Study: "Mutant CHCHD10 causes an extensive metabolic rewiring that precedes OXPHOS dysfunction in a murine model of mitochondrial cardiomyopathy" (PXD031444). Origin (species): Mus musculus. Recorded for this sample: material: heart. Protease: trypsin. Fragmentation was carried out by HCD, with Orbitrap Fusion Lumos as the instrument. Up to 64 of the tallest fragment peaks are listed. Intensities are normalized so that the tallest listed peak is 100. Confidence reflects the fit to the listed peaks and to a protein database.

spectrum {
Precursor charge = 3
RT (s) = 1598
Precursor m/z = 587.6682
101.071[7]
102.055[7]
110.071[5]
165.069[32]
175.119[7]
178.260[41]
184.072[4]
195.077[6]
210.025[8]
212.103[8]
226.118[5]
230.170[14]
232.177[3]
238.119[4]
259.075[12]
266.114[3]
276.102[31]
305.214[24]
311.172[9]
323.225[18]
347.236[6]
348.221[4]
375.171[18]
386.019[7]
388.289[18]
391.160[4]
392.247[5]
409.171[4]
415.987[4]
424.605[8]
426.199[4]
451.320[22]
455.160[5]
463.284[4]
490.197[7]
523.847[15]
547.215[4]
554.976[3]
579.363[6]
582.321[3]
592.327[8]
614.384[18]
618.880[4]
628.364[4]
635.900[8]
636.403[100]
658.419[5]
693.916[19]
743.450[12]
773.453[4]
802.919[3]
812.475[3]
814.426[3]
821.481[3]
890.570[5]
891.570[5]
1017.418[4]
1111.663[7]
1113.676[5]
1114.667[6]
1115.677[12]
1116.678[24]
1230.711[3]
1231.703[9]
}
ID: M[+15.9949]QVDPQK[+304.2071]YK[+304.2071] (prob. 99%)
Modified residues: oxidation on M1, a TMTpro tag on K7 and a TMTpro tag on K9 | Calculated monoisotopic mass: 1759.9788 Da | Share of listed intensity explained: 48% | Source protein: Solute carrier family 25 member 3 (Slc25a3, Q8VEM8) | Protein's organism: Mus musculus | Measured neutral mass: 1759.983 Da
Fragment matches:
451.320 y1
614.384 y2
523.847 y3^2
636.403 y5^2
693.916 y6^2
743.450 y7^2
276.102 b2
375.171 b3
490.197 b4
579.363 y4-NH3^2
212.103 b2-CH4SO
259.075 b2-NH3
311.172 b3-CH4SO
426.199 b4-CH4SO
658.419 PQK[+304.2071] internal
773.453 DPQK[+304.2071] internal
821.481 PQK[+304.2071]Y internal
101.071 immonium Q
305.214 intact tag